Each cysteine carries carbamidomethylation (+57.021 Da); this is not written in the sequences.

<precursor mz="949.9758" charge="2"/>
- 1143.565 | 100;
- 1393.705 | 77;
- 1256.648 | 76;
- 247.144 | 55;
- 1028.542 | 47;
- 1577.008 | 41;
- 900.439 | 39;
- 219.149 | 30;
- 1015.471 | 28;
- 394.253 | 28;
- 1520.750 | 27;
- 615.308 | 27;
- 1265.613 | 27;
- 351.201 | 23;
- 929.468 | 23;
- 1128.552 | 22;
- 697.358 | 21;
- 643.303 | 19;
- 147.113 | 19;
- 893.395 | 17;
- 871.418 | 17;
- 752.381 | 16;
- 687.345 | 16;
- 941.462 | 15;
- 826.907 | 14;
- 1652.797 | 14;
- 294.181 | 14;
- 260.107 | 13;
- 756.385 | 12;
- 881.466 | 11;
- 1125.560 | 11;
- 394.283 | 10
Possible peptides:
  VFMQHIDVLENSLGFK, carrying a sodium ion in place of a proton (+21.982 Da) at an undetermined site	good, 90%
Ions assigned:
  147.113 y1
  219.149 a2
  247.144 b2
  260.107 internal-MQ
  294.181 y2
  351.201 y3
  615.308 a5
  643.303 b5
  697.358 y12^2+
  752.381 y13-H2O^2+
  756.385 b6
  826.907 y14^2+
  871.418 b7
  900.439 y15^2+
  929.468 y8
  941.462 precursor-NH3^2+
  1028.542 y9
  1125.560 y10-H2O
  1143.565 y10
  1256.648 y11
  1393.705 y12
  1652.797 y14

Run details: The sample derives from Rattus norvegicus. Experimental condition: method: nanoLC-MS/MS, data-dependent acquisition, label-free. The proteins underwent trypsin digestion.